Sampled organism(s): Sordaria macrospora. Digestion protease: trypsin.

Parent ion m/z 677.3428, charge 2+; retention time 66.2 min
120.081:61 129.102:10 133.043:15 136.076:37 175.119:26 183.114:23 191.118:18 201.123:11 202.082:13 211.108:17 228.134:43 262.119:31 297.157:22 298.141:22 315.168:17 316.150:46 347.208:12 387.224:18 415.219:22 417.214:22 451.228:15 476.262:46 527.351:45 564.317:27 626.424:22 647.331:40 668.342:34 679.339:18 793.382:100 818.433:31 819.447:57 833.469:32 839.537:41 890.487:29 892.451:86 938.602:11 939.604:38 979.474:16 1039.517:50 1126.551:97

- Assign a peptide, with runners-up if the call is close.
  LNSFVNDIFER (firm)

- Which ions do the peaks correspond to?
  120.081 [imm. F], 175.119 [y1], 202.082 [int NS], 211.108 [b2-NH3], 228.134 [b2], 297.157 [b3-H2O], 298.141 [b3-NH3], 315.168 [b3], 451.228 [y3], 564.317 [y4], 668.342 [p-H2O^2], 679.339 [y5], 793.382 [y6], 892.451 [y7], 1039.517 [y8], 1126.551 [y9]

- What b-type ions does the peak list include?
  b2 and b3.